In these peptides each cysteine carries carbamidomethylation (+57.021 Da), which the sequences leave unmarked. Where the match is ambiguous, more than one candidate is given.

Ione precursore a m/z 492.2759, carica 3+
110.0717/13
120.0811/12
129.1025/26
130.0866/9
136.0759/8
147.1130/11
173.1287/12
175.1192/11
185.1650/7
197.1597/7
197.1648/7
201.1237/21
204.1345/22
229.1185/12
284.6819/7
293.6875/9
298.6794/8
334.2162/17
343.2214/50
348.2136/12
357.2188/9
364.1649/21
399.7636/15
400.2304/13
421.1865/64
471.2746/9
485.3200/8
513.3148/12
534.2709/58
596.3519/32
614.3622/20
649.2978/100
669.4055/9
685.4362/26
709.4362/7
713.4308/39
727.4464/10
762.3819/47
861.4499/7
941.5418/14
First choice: KRDITVLDLGCGK
P(correct): 0.99
Could also be: n/a
Formula: C62H111N19O20S | Calculated monoisotopic mass: 1473.7973 Da | Mass error: +5.8 ppm | Backbone bonds with an ion: 10 of 12 | Protein match: mRNA cap guanine-N(7) methyltransferase (RNMT, O43148) | Residues: 196-208 | Neutral mass: 1473.806 Da
Fragment assignments: y1 at 147.1130, y2 at 204.1345, y3 at 364.1649, y4 at 421.1865, y5 at 534.2709, y6 at 649.2978, y7 at 762.3819, y8 at 861.4499, b3 at 400.2304, b4 at 513.3148, b5 at 614.3622, b6 at 713.4308, b6²⁺ at 357.2188, b8 at 941.5418, b8²⁺ at 471.2746, y1-H2O at 129.1025, y1-NH3 at 130.0866, b5-H2O at 596.3519, b5-H2O²⁺ at 298.6794, b6-H2O²⁺ at 348.2136, a4 at 485.3200, a6 at 685.4362, TV-CO internal at 173.1287, TV internal at 201.1237, DI internal at 229.1185

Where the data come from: Species: Homo sapiens. Sample details: strain: HEK293; material: cells; fraction: 03. Digestion was done with trypsin. Fragmentation used: HCD.